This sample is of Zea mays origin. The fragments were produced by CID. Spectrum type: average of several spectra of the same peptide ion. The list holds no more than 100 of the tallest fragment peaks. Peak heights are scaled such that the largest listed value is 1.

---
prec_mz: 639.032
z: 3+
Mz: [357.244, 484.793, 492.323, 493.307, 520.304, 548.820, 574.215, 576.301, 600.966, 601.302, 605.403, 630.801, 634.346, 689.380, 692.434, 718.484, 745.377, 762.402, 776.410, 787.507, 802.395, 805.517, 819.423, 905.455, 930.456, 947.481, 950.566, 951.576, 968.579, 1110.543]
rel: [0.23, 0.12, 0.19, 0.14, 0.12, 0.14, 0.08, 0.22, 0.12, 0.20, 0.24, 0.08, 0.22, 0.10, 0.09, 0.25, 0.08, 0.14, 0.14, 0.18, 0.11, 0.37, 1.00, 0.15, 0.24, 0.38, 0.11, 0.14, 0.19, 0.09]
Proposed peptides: {"KLHLILSYQGQNYPIK": "99%"}
PTMs: none | Formula: C90H143N23O23 | Calculated mass: 1914.0727 Da | Cleavages seen: 10 of 15
Annotation:
- 357.244: y(3)
- 520.304: y(4)
- 634.346: y(5)
- 762.402: y(6)
- 819.423: y(7)
- 947.481: y(8)
- 1110.543: y(9)
- 492.323: b(4)
- 605.403: b(5)
- 718.484: b(6)
- 805.517: b(7)
- 968.579: b(8)
- 484.793: b(8)²⁺
- 548.820: b(9)²⁺
- 745.377: y(6)-NH3
- 802.395: y(7)-NH3
- 930.456: y(8)-NH3
- 787.507: b(7)-H2O
- 950.566: b(8)-H2O
- 689.380: b(12)-H2O²⁺